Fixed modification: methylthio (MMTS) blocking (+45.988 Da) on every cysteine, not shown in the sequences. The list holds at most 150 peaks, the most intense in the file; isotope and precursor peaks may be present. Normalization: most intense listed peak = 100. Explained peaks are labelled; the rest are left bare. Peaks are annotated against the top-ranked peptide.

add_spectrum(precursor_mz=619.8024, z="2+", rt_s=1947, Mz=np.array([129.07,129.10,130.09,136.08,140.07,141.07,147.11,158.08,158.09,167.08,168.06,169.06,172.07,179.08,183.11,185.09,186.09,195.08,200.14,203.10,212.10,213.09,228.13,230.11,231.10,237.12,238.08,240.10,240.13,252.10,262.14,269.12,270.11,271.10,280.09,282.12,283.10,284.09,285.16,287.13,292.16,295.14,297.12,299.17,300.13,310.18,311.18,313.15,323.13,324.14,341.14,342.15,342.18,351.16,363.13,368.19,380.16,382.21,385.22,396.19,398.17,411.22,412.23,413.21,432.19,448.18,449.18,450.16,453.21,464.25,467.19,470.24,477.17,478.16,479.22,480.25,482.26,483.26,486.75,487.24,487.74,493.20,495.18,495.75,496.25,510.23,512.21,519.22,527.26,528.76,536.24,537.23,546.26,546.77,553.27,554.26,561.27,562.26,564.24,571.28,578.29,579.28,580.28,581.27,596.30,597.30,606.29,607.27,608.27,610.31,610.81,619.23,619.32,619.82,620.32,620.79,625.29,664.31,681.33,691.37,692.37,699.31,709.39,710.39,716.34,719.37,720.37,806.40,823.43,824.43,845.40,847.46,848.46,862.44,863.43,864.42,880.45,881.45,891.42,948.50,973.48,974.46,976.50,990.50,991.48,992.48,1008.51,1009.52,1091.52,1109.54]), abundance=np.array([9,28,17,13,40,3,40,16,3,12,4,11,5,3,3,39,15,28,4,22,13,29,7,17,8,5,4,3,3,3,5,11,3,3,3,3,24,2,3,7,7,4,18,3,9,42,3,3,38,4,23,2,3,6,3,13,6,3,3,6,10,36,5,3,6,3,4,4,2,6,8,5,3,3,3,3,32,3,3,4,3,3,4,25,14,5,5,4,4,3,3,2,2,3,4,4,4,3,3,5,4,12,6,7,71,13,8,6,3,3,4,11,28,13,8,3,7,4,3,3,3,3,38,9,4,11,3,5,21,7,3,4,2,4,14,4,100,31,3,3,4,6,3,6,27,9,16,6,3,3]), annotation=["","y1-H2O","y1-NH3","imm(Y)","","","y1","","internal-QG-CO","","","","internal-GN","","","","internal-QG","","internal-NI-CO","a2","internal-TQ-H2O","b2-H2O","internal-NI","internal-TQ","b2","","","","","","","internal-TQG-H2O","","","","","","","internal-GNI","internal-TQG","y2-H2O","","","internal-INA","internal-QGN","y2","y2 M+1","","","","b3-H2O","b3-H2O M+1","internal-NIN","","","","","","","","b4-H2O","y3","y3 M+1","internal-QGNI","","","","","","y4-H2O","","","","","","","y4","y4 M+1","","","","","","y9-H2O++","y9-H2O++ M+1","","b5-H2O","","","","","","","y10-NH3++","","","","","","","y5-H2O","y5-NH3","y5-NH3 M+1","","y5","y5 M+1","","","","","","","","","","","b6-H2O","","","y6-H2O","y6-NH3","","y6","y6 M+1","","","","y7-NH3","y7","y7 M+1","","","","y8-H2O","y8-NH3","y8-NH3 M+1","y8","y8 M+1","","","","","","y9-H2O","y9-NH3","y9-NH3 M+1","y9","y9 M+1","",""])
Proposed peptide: ETQGNINATYK (almost certain, 99%)
Mods: none
Formula: C52H83N15O20
Theoretical neutral mass: 1237.5939 Da
Explained intensity: 60%
Observed mass: 1237.590 Da

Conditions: The sample under study is from Marchantia polymorpha. Proteins were digested with trypsin. Fragmentation was carried out by HCD, with Orbitrap Exploris 480 as the instrument.